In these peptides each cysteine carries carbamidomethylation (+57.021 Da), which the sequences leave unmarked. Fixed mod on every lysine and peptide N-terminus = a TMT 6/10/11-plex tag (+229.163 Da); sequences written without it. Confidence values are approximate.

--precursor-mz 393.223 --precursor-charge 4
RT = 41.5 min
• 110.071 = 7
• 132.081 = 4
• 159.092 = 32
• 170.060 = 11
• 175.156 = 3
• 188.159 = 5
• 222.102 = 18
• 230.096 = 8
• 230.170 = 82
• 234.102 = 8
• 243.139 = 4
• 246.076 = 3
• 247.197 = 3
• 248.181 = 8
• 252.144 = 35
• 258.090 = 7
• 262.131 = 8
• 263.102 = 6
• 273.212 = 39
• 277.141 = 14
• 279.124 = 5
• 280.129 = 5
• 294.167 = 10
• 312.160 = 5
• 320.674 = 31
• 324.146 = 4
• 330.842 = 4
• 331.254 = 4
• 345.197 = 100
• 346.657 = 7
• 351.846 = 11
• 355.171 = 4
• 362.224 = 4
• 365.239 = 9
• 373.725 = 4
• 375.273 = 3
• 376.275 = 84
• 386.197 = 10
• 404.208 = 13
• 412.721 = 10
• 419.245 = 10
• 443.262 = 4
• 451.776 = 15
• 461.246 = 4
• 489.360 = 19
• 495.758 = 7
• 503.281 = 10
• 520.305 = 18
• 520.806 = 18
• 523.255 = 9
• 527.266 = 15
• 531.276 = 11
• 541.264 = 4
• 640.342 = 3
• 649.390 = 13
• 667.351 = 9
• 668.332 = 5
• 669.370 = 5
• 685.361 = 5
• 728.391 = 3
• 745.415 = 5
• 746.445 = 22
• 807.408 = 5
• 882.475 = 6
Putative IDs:
* DWHRPCLK (high)
Modified residues: only the fixed ones | Elemental formula: C65[13C]8H114N18[15N]2O16S | Calculated mass: 1568.8651 Da | Share of listed intensity explained: 60% | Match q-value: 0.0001 | Measured neutral mass: 1568.863 Da | Order not shown by the fragments: none
What each peak is: b1 (345.20); y1 (376.28); intact tag (230.17); immonium W (159.09); y4 (746.45); y2 (489.36); y6(2+)+i (520.81); y6(2+) (520.31); y5(2+) (451.78); y3 (649.39); b4-NH3(2+) (404.21); b2 (531.28); internal HR (294.17); a2 (503.28); b4(2+) (412.72); internal PC-CO (230.10); immonium H (110.07); internal PC (258.09); b3 (668.33); b4-NH3 (807.41); y4(2+) (373.73); b6(2+) (541.26); internal WH (324.15); y5-NH3(2+) (443.26); b5(2+) (461.25); a3 (640.34)

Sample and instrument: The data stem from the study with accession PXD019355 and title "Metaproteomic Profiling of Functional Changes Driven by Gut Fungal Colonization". The sample comes from Mus musculus. Experimental condition: material: jejunal tissue. Proteolytic enzyme: trypsin. Peptides were fragmented with HCD and the spectra were recorded on Orbitrap Fusion Lumos.